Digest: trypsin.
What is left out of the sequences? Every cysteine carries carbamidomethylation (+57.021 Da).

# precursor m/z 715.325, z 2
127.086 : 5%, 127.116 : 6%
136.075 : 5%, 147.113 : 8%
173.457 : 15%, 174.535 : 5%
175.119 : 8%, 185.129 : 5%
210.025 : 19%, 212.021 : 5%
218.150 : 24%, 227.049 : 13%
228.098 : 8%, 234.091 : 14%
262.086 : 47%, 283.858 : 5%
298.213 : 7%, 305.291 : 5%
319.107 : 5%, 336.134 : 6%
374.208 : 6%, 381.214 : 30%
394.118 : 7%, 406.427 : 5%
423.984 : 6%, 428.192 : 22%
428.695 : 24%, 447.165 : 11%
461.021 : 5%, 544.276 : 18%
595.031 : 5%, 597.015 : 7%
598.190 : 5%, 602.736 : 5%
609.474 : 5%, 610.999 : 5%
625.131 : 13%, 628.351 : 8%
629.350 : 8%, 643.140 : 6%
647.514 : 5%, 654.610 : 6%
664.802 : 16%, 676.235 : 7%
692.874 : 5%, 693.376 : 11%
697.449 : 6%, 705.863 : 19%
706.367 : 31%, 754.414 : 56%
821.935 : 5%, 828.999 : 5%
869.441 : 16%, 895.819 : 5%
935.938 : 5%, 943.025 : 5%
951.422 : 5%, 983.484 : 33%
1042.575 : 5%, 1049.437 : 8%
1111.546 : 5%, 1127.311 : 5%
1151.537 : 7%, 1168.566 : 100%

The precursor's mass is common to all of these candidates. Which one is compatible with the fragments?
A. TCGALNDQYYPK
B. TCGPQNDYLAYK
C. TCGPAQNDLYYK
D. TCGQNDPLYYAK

The peptide is TCGQNDPLYYAK (D). Matches (b and y ions) = 6 for A, 8 for B, 6 for C and 15 for D.

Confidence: very high
Explained peaks: y1 = 147.113; y2 = 218.150; y3 = 381.214; y4 = 544.276; y6 = 754.414; y7 = 869.441; y8 = 983.484; y9 = 1111.546; y10 = 1168.566; y11 2+ = 664.802; b2 = 262.086; b3 = 319.107; b4 = 447.165; b6 = 676.235; b9 = 1049.437; y10-NH3 = 1151.537; a2 = 234.091; internal-PLY = 374.208; imm Y = 136.075